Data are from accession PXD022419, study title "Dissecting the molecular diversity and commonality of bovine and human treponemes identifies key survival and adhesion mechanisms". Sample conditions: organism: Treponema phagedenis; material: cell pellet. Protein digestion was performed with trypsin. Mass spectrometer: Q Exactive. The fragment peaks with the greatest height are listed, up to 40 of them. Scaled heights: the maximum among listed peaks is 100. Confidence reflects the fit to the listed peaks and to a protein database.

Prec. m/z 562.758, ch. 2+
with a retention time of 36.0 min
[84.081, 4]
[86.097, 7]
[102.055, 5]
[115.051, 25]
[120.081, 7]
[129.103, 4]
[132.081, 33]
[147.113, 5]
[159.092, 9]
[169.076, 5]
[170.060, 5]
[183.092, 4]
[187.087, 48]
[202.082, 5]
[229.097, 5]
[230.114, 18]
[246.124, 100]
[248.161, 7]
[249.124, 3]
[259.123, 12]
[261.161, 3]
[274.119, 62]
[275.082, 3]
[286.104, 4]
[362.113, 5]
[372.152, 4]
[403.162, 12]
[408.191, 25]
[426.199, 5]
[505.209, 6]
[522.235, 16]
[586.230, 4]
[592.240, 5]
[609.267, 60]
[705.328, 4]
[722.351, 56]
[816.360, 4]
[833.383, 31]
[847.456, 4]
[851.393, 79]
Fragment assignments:
imm K-NH3	84.081
imm L/I	86.097
imm E	102.055
y1-H2O+	129.103
y1+	147.113
imm W	159.092
int SN	202.082
a2+	246.124
y2+	248.161
b2+	274.119
int NC[Carbamidomethyl]	275.082
int SNC[Carbamidomethyl]	362.113
b3+	403.162
y3+	408.191
y7++	426.199
y4-NH3+	505.209
y4+	522.235
y5-NH3+	592.240
y5+	609.267
y6-NH3+	705.328
y6+	722.351
y7-H2O+	833.383
y7+	851.393
Potential peptides:
1. SWELSNC[Carbamidomethyl]TK, high
Modifications: carbamidomethylation on C7
Chemical formula: C47H73N13O17S
Monoisotopic mass: 1123.4968 Da
Share of listed intensity explained: 73%
Bond coverage: 7 of 8
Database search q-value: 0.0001